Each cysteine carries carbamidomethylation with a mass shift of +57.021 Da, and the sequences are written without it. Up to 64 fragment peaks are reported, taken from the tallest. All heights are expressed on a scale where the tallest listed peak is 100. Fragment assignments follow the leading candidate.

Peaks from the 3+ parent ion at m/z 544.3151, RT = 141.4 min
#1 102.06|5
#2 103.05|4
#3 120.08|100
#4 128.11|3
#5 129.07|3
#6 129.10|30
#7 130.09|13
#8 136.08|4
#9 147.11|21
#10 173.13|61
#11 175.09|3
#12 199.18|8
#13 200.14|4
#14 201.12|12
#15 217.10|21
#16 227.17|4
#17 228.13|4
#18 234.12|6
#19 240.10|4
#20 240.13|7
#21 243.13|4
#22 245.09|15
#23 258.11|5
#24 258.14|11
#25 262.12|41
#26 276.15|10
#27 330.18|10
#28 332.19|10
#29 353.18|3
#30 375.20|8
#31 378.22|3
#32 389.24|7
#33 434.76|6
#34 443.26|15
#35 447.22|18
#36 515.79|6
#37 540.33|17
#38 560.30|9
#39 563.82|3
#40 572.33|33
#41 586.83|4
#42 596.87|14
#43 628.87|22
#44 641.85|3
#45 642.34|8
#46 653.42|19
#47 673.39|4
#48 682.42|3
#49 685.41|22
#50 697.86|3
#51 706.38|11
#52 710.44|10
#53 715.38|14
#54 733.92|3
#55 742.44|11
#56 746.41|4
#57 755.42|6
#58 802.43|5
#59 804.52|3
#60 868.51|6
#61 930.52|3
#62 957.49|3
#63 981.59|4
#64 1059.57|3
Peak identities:
147.11 → y1+ +K
276.15 → y2+ +E
389.24 → y3+ +L
746.41 → y6+ +PM[Oxidation]I
515.79 → y8++ +RQ
572.33 → y9++ +L
628.87 → y10++ +I
685.41 → y11++ +L
742.44 → y12++ +N
262.12 → b2+ +FN
375.20 → b3+ +L
443.26 → b7++
129.10 → y1-H2O+
130.09 → y1-NH3+
258.14 → y2-H2O+
540.33 → y9-CH4SO++
563.82 → y9-NH3++
596.87 → y10-CH4SO++
653.42 → y11-CH4SO++
710.44 → y12-CH4SO++
245.09 → b2-NH3+
868.51 → b7-NH3+
434.76 → b7-NH3++
234.12 → a2+
199.18 → int(LI-CO)
200.14 → int(NL-CO)
227.17 → int(LI)
228.13 → int(NL)
243.13 → int(LE)
102.06 → immonium E
120.08 → immonium F
Top hit: FNLILRQPM[Oxidation]ILEK
P(correct): 0.99
Elemental formula: C75H127N19O19S
Backbone bonds with an ion: 9 of 12
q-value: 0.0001
Source protein: Elongation factor Tu, mitochondrial (TUFM, P49411)
Precursor neutral mass: 1629.923 Da

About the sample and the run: This one is from Homo sapiens. Experimental condition: material: brain; extract: sarkosyl-insoluble fraction; method: label-free LC-MS/MS, Q Exactive Plus. The peptides come from proteins digested with trypsin. The experiment used HCD for fragmentation.